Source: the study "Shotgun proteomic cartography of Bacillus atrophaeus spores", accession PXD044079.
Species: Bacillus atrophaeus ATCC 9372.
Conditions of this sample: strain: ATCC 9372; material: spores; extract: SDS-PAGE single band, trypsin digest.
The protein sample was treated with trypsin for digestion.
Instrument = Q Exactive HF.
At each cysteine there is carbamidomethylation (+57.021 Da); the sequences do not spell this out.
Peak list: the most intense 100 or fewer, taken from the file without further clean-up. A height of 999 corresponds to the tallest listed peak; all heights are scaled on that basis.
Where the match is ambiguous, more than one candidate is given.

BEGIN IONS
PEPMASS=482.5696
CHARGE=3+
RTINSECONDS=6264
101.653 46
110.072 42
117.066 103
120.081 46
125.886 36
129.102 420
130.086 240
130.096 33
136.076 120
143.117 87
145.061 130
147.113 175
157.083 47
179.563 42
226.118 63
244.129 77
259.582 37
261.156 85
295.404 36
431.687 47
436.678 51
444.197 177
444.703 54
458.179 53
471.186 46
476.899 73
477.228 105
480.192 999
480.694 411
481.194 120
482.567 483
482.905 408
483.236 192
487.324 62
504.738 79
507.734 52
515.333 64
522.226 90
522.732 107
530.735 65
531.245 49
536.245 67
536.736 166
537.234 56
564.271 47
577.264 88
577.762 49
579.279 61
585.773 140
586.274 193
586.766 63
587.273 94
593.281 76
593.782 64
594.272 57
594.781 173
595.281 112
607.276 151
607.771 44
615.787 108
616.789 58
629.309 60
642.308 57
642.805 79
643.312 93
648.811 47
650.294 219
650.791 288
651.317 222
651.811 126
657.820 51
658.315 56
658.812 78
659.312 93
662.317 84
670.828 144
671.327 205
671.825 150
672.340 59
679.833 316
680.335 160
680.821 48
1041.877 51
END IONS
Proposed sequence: SGLYGQVTDLLNK with a calcium ion in place of two protons (+37.947 Da); the site is not settled
Confidence in the match: probable
Species: Bacillus atrophaeus | Observed mass: 1444.687 Da
Marked peaks:
| m/z | ion |
|---|---|
| 482.567 | parent^3+ |
| 129.102 | y1-H2O |
| 482.905 | parent^3+ M+1 |
| 679.833 | y12^2+ |
| 130.086 | y1-NH3 |
| 651.317 | y11^2+ |
| 671.327 | y12-NH3^2+ |
| 586.274 | y10-NH3^2+ |
| 483.236 | parent^3+ M+2 |
| 147.113 | y1 |
| 594.781 | y10^2+ |
| 680.335 | y12^2+ M+1 |
| 671.825 | y12-NH3^2+ M+1 |
| 670.828 | y12-H2O^2+ |
| 585.773 | y10-H2O^2+ |
| 145.061 | b2 |
| 136.076 | imm(Y) |
| 481.194 | TD[Cation:Ca]LL internal |
| 595.281 | y10^2+ M+1 |
| 117.066 | a2 |
| 643.312 | y11-NH3^2+ M+1 |
| 261.156 | y2 |
| 504.738 | y9-NH3^2+ |
| 642.805 | y11-NH3^2+ |
| 244.129 | y2-NH3 |
| 476.899 | parent-NH3^3+ |
| 487.324 | y4 |